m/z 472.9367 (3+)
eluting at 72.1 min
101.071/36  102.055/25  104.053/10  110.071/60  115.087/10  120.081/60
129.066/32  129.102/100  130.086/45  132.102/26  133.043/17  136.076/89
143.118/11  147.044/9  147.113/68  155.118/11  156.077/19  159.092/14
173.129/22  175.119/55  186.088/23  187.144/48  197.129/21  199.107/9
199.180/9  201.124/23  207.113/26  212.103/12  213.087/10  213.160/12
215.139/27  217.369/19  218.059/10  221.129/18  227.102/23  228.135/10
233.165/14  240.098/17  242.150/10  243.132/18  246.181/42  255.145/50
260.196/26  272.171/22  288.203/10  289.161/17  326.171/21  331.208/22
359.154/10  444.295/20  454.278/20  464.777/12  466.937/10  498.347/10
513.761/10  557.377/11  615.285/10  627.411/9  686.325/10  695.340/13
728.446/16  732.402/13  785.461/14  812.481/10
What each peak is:
m/z 147.113: y(1) +K
m/z 260.196: y(2) +L
m/z 187.144: y(3)++ +I
m/z 129.102: y(1)-H2O
m/z 130.086: y(1)-NH3
m/z 464.777: y(8)-H2O++
m/z 240.098: b(2)-NH3
m/z 513.761: b(9)-H2O++
m/z 101.071: a(1)
m/z 466.937: prec-H2O+++
m/z 102.055: Imm-E
m/z 110.071: Imm-H
Matches: {"QQTIELGHHILK": 0.90}
PTMs: none | Theoretical neutral mass: 1415.7885 Da | Mass error: -0.2 ppm | Bond coverage: 3 of 11 | Protein: Protein TANC2 (TANC2, Q9HCD6) | Location: 807-818 | Neutral mass: 1415.788 Da | Stretches of unproven order: Q1-H9

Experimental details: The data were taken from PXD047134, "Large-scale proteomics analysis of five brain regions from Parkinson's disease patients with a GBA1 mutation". The sample material stems from Homo sapiens. Recorded for this sample: material: brain tissue; clinical group: idiopathic Parkinson's disease. The protease here was trypsin. Peptides were fragmented with HCD and the spectra were recorded on Q Exactive HF.